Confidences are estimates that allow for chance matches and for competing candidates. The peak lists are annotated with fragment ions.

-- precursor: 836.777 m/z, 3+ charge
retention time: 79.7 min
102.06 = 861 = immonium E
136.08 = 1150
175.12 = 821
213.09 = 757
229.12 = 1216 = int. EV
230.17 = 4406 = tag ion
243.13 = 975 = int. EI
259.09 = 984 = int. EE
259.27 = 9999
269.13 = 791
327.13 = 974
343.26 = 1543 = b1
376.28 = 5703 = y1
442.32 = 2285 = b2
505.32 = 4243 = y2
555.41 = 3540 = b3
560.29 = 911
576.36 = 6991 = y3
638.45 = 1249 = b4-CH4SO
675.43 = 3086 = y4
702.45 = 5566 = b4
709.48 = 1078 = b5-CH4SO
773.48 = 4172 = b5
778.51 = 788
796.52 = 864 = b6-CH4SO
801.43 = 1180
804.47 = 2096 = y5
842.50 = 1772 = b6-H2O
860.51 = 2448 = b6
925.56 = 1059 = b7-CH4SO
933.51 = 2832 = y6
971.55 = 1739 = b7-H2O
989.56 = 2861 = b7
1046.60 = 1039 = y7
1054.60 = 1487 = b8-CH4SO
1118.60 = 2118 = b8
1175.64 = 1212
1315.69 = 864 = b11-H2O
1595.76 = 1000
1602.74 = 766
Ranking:
1) (tmt)-IVLM(ox)ASEEGGTEIEEVAEK(tmt) | almost certain, 99%
PTMs: a TMT 6/10/11-plex tag on the N-terminus, oxidation on M4 and a TMT 6/10/11-plex tag on K19
Elemental formula: C102[13C]8H184N22[15N]2O39S
Intensity explained: 77%
Cleavages seen: 15 of 18
Source protein: Succinate--CoA ligase [ADP-forming] subunit beta (sucC, P80886)
Location: 121-139
Taxon: Bacillus subtilis
Neutral mass: 2507.309 Da

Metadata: Organism: Bacillus subtilis PY79. Sample conditions: strain: PY79; material: mature spores; extract: high pH reversed-phase peptide fraction; fraction: 1. Enzyme used for proteolysis: trypsin. Tandem mass spectra were obtained on Orbitrap Fusion.